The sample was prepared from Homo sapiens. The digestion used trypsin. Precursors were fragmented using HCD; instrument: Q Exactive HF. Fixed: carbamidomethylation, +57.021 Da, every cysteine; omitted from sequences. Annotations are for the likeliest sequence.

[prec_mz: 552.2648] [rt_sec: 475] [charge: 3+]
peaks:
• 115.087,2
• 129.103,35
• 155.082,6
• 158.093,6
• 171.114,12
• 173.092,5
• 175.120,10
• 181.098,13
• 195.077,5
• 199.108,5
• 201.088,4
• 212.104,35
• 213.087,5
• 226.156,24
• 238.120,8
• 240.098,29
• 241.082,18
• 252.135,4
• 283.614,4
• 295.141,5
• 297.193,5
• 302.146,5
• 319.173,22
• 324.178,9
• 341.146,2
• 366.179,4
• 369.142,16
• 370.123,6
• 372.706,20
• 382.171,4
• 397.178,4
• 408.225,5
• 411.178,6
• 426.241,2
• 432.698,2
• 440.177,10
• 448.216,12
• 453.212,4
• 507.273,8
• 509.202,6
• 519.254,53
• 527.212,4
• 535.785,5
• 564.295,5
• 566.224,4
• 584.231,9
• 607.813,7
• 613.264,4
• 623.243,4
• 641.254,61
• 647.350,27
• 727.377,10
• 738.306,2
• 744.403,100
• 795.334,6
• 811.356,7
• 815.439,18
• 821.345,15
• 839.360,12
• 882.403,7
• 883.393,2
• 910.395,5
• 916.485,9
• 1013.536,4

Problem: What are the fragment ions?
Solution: 744.403 (y7) | 519.254 (y5) | 212.104 (internal GGP) | 647.350 (y6) | 226.156 (internal PK) | 319.173 (y3) | 372.706 (y7++) | 241.082 (b2) | 815.439 (y8) | 181.098 (internal PT-H2O) | 171.114 (internal PT-CO) | 448.216 (y4) | 175.120 (y1) | 727.377 (y7-NH3) | 916.485 (y9) | 324.178 (y6++) | 507.273 (y10++) | 607.813 (y13++) | 370.123 (b3) | 155.082 (internal GP) | 158.093 (y1-NH3) | 213.087 (a2) | 408.225 (y8++) | 297.193 (internal APK) | 535.785 (y11++) | 564.295 (y12++) | 199.108 (internal PT) | 173.092 (internal TA) | 302.146 (y3-NH3) | 201.088 (internal EA) | 1013.536 (y10)

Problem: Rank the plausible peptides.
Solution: [Gln->pyro-Glu]-QEEASGGPTAPKAESGR
Match probability: 0.90

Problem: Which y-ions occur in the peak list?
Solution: y1, y3, y4, y5, y6, y7, y8, y9, y10, y11, y12 and y13.

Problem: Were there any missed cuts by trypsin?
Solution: 1 skipped, after K12.

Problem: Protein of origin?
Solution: Vasodilator-stimulated phosphoprotein (VASP, P50552), residues 241 to 257.